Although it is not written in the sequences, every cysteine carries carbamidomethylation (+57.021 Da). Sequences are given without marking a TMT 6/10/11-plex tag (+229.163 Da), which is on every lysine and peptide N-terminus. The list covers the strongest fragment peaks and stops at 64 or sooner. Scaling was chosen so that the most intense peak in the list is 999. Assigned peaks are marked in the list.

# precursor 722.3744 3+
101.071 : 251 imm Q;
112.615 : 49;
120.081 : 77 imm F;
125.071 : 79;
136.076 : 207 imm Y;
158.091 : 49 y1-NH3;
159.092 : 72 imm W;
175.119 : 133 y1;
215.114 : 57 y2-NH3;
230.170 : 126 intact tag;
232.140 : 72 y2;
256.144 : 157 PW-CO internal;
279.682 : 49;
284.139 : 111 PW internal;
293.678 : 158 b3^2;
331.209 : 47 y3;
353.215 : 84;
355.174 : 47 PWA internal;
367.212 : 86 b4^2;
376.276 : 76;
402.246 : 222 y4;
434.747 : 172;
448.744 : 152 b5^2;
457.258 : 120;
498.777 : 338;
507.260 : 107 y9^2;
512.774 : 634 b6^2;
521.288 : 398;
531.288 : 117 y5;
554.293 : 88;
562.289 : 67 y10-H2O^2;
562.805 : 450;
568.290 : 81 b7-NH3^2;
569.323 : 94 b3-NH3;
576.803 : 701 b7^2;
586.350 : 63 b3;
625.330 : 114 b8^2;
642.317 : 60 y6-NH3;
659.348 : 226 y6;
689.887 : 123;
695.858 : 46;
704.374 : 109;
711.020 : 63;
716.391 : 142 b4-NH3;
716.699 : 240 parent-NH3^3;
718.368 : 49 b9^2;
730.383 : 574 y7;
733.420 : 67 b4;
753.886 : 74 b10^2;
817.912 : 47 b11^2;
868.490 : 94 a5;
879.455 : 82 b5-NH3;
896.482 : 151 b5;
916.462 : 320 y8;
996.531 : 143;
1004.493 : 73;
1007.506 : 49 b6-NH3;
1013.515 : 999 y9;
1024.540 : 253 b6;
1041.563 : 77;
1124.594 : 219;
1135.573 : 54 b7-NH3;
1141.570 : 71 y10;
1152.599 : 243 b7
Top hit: RAEFYQQPWAQEAVGR
Estimated probability: 99%
Close rivals: none found
Chemical formula: C95[13C]4H146N27[15N]O27
Error: -0.1 ppm
Intensity explained: 74%
Backbone bonds with an ion: 13 of 15
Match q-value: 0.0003
Source protein: SWI/SNF related BAF chromatin remodeling complex subunit D2 (SMARCD2, A0A8V1A5P7)
Protein positions: 521-536
Protein's organism: Gallus gallus
Measured neutral mass: 2164.101 Da
Residues whose order the peaks leave open: R1-E3

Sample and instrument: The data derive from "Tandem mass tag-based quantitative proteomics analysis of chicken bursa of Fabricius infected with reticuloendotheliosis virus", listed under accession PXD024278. The analysed material came from Gallus gallus. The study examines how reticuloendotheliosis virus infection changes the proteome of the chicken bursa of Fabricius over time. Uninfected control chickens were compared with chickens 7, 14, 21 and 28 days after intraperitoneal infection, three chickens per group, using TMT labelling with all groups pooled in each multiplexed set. Conditions of this sample: strain: specific-pathogen-free chicken; material: bursa of Fabricius; fraction: 5. Protein cleavage by trypsin. The mass spectrometer used was Q Exactive Plus, with HCD as the fragmentation method.